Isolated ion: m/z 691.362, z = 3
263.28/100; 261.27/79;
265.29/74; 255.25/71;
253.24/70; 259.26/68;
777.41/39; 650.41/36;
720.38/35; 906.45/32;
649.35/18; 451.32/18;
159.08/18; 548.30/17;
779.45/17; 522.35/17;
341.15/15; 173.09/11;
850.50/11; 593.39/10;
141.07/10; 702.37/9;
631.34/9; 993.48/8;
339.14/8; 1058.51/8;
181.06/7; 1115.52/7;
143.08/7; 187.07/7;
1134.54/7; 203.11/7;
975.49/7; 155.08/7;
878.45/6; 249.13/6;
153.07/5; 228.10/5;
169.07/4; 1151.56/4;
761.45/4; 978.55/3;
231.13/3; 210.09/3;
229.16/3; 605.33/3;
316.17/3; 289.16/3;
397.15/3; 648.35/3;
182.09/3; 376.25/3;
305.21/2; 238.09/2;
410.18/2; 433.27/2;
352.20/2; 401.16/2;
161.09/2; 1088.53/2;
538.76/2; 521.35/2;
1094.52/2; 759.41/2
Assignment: (+304.21)-AGDTAGESTGAAEGAAK(+304.21) [0.99]
Calculated mass: 2071.0679 Da; Explained intensity: 32%; Backbone bonds with an ion: 16 of 16; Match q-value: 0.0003; Protein: Brain abundant, membrane attached signal protein 1 (LOC113833947, A0A8C2LTY0); Location: 127-143; Species: Cricetulus griseus; Measured neutral mass: 2071.064 Da
Fragment matches: 451.32: y1 | 522.35: y2 | 593.39: y3 | 650.41: y4 | 779.45: y5 | 850.50: y6 | 978.55: y8 | 648.35: y11(2+) | 376.25: b1 | 433.27: b2 | 548.30: b3 | 649.35: b4 | 720.38: b5 | 777.41: b6 | 906.45: b7 | 993.48: b8 | 1094.52: b9 | 1151.56: b10 | 761.45: y5-18 | 631.34: b4-18 | 702.37: b5-18 | 878.45: a7 | 305.21: cleaved tag

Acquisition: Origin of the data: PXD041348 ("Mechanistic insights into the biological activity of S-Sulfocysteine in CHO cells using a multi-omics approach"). Sample: Cricetulus griseus. Conditions of this sample: run type: fraction series; strain: CHO-K1 GS; material: cells; extract: tryptic peptides, high pH reversed-phase fraction; fraction: fraction 1. Enzymatic digestion was performed using trypsin. The peptides were measured on timsTOF Pro.